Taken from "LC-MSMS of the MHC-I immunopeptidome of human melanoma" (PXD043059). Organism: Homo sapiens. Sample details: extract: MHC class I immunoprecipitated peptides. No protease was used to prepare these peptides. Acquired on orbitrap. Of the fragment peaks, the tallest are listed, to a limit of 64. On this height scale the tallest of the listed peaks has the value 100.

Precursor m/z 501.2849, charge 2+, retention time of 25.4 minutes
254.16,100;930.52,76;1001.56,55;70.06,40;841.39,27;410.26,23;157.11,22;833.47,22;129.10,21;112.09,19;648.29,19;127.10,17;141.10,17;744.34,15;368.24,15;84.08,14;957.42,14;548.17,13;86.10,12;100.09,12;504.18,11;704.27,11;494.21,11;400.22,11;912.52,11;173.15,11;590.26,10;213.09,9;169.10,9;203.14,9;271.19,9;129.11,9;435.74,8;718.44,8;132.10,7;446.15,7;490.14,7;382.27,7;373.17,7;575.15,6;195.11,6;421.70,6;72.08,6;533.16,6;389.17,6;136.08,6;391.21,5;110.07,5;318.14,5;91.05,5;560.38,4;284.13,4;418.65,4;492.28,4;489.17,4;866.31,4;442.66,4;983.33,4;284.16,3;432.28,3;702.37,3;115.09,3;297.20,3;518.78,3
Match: APDSAKTKAL
Reliability: 0.99
Calculated mass: 1000.5553 Da
Mass error: -0.1 ppm
Cleavages seen: 7 of 9
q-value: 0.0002
Protein: ELKS/Rab6-interacting/CAST family member 1 (ERC1, Q8IUD2)
Organism: Homo sapiens
Measured neutral mass: 1000.555 Da
Stretches of unproven order: S4-A5, T7-K8
Matched peaks:
mz,ion
70.06,P immonium
84.08,K-NH3 immonium
86.10,L/I immonium
132.10,y1
141.10,a2
169.10,b2
203.14,y2
284.13,b3
391.21,b8-H2O²⁺
400.22,b8²⁺
432.28,y4
435.74,b9²⁺
492.28,precursor-H2O²⁺
560.38,y5
718.44,y7
833.47,y8
912.52,y9-H2O
930.52,y9
1001.56,precursor